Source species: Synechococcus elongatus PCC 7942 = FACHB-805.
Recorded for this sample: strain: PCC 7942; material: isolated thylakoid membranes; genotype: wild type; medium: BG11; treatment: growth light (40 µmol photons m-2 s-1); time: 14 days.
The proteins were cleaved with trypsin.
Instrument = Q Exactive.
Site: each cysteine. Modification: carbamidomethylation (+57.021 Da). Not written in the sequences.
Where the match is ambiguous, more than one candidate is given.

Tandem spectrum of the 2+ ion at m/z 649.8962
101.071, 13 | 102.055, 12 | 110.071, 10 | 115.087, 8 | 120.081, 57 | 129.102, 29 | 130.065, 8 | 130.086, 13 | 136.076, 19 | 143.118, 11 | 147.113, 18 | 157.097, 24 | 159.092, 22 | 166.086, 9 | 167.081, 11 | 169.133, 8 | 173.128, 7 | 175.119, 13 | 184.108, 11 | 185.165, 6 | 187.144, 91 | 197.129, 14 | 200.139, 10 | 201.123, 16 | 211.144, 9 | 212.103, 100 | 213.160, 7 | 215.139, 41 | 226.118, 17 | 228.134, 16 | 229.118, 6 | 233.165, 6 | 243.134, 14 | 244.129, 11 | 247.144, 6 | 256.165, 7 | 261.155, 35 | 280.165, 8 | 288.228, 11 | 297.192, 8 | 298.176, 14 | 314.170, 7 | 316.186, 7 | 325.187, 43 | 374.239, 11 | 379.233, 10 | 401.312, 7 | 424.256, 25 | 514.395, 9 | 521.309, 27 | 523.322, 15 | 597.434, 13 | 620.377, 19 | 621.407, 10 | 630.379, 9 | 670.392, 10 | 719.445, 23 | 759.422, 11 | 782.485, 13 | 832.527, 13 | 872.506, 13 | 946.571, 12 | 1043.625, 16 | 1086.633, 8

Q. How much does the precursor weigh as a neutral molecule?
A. The m/z less the proton mass (1.00728), all multiplied by 2, is 1297.778 Da.

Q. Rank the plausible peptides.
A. VGVPNIVVFLNK
How sure: 99%

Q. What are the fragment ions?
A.
  147.113 y1
  261.155 y2
  374.239 y3
  521.309 y4
  620.377 y5
  719.445 y6
  832.527 y7
  946.571 y8
  1043.625 y9
  157.097 b2
  256.165 b3
  130.086 y1-NH3
  244.129 y2-NH3
  129.102 a2
  325.187 int PNI
  424.256 int VPNI
  523.322 int PNIVV
  670.392 int PNIVVF
  120.081 Imm-F

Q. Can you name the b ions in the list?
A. b2 and b3.

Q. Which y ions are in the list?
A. y1, y2, y3, y4, y5, y6, y7, y8 and y9.

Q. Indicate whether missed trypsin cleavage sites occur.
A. There are none.